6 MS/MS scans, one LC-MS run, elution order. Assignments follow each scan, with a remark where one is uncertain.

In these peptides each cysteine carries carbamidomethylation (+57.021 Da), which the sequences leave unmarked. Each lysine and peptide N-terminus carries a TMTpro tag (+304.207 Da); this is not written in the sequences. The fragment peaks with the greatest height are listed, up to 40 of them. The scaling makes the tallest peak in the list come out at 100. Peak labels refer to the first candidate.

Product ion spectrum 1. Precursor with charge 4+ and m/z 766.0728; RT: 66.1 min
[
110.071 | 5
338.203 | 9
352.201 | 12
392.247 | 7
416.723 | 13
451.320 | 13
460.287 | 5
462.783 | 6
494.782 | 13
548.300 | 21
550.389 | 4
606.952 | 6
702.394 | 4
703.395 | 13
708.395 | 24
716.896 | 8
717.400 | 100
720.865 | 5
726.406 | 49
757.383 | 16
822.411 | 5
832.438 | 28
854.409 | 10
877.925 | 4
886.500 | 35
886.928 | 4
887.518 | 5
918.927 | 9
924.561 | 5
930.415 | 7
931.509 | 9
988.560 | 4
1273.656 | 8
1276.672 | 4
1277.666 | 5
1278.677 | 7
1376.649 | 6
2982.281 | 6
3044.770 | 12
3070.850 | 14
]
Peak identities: 451.320 is y1, 550.389 is y2, 988.560 is y6, 494.782 is y6(2+), 720.865 is y10(2+), 392.247 is b1, 930.415 is b5, 924.561 is y6-CH4SO, 462.783 is y6-CH4SO(2+), 703.395 is b4-H3PO4, 832.438 is b5-H3PO4, 931.509 is b6-H3PO4, 110.071 is immonium H
Suggested sequence: SLS(ph)EEVES(ph)S(ph)EGEEHPGM(ox)HVK
Probability correct: 0.85
Chemical formula: C106[13C]14H194N27[15N]4O53P3S; Precursor neutral mass: 3060.262 Da

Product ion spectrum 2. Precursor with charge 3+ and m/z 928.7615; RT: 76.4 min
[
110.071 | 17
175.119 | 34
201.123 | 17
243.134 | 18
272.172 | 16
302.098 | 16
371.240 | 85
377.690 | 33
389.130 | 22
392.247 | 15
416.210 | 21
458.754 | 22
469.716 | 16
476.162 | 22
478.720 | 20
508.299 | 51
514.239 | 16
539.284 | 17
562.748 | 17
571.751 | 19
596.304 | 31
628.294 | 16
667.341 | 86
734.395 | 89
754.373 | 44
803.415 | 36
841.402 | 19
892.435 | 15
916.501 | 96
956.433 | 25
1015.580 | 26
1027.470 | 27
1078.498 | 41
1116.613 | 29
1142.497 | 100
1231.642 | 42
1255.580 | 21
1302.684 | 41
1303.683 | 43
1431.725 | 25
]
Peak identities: 175.119 is y1, 371.240 is y3, 508.299 is y4, 734.395 is y6, 392.247 is b1, 539.284 is b2, 596.304 is b3, 667.341 is b4, 754.373 is b5, 841.402 is b6, 956.433 is b7, 1027.470 is b8, 1142.497 is b9, 1255.580 is b10, 803.415 is y7-H3PO4, 916.501 is y8-H3PO4, 458.754 is y8-H3PO4(2+), 1116.613 is y10-H3PO4, 1231.642 is y11-H3PO4, 1302.684 is y12-H3PO4, 1431.725 is y13-H3PO4, 892.435 is b7-CH4SO, 1078.498 is b9-CH4SO, 201.123 is TV internal, 243.134 is LE internal, 302.098 is DAD internal, 389.130 is SDAD internal, 110.071 is immonium H, 1303.683 is y12-H3PO4 13C
Suggested sequence: SM(ox)GASSDADLEADTVLS(ph)PEHPVR
Probability correct: 0.99
Chemical formula: C106[13C]7H184N29[15N]2O46PS; Precursor neutral mass: 2783.263 Da

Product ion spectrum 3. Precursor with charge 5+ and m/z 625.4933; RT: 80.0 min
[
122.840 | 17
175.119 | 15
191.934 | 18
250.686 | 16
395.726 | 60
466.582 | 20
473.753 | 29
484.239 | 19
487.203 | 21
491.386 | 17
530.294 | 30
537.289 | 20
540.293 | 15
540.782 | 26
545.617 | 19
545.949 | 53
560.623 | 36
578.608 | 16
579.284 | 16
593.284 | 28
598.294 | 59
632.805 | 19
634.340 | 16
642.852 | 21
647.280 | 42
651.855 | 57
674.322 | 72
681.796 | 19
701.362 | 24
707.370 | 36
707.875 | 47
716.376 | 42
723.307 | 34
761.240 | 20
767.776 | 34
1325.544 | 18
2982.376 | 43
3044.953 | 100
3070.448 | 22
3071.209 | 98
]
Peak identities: 175.119 is y1, 537.289 is y4, 395.726 is y6(2+), 579.284 is y9(2+), 647.280 is b8(2+), 473.753 is y8-H3PO4(2+), 530.294 is y9-H3PO4(2+), 651.855 is y12-H3PO4(2+), 716.376 is y13-H3PO4(2+), 484.239 is b6-H3PO4(2+), 540.782 is b7-H3PO4(2+), 598.294 is b8-H3PO4(2+), 681.796 is b9-H2O(2+)
Suggested sequence: RNS(ph)VGS(ph)LDSTIEGSVISS(ph)PRPHQR
Probability correct: 0.85
Chemical formula: C114[13C]7H207N38[15N]2O50P3; Precursor neutral mass: 3122.430 Da

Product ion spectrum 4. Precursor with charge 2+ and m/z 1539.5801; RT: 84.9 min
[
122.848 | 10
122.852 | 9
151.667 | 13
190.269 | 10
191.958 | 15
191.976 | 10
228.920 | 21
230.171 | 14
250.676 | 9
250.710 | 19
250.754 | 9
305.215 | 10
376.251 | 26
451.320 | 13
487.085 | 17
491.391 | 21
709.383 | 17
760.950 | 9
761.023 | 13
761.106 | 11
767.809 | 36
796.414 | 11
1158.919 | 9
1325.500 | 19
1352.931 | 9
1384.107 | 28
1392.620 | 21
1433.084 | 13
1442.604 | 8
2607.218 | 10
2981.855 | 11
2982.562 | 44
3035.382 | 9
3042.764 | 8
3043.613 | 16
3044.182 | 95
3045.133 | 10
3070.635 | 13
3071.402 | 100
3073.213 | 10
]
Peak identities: 451.320 is y1, 376.251 is b1, 709.383 is b4, 796.414 is b5, 305.215 is intact tag
Suggested sequence: AFGESS(ph)TES(ph)DEDEEEGCS(ph)HK
Probability correct: 0.25
Could also be: AFGESS(ph)T(ph)ESDEDEEEGCS(ph)HK, probability 0.15; AFGESST(ph)ES(ph)DEDEEEGCS(ph)HK, probability 0.10
Localization is not certain.
Precursor neutral mass: 3077.146 Da

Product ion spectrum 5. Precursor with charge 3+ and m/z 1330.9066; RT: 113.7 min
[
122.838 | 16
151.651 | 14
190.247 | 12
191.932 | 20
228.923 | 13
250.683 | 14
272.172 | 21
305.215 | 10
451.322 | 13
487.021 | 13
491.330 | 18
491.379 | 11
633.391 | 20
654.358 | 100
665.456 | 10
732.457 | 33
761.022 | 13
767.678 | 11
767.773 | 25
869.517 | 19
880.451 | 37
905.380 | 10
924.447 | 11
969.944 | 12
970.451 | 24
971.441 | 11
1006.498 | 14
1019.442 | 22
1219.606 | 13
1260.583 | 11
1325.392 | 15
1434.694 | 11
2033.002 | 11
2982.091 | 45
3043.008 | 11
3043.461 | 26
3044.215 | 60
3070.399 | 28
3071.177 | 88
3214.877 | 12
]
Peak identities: 272.172 is y2, 654.358 is y6, 880.451 is y8, 633.391 is b3, 732.457 is b4, 869.517 is b5, 1006.498 is y10-H3PO4, 1219.606 is y13-H3PO4, 1434.694 is y16-H3PO4, 905.380 is b13-H3PO4(2+), 305.215 is intact tag
Suggested sequence: SQLVHGCS(ph)QDS(ph)DELNPGGLGSAGGVGS(ph)PEPPTSPR
Probability correct: 0.90
Chemical formula: C149[13C]7H252N45[15N]2O67P3S; Precursor neutral mass: 3989.698 Da

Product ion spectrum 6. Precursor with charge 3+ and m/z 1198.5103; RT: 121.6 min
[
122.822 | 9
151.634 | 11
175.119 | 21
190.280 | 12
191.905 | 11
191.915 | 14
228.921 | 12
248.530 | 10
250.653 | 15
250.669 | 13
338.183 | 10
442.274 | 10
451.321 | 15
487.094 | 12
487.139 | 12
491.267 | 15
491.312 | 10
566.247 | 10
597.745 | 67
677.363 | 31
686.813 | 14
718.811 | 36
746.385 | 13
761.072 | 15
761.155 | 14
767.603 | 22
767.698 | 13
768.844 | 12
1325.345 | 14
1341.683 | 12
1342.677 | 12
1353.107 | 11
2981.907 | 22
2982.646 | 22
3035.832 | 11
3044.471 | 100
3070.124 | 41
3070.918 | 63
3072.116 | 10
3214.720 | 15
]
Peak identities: 175.119 is y1, 338.183 is y2, 677.363 is y5, 442.274 is b1, 597.745 is b7(2+), 718.811 is b9(2+), 746.385 is y6-H3PO4, 1341.683 is y11-H3PO4, 1342.677 is y11-H3PO4 13C
Suggested sequence: HQM(ox)SCDDIEVLS(ph)TGT(ph)PLQQES(ph)PELYR
Probability correct: 0.50
Could also be: HQM(ox)SCDDIEVLST(ph)GT(ph)PLQQES(ph)PELYR, probability 0.25; HQM(ox)SCDDIEVLS(ph)T(ph)GTPLQQES(ph)PELYR, probability 0.15
Localization is not certain.
Precursor neutral mass: 3592.509 Da

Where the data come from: The origin of the sample is Mus musculus. Protease for the digest: trypsin. The peptide ions were fragmented by HCD; the mass spectrometer was Orbitrap Fusion.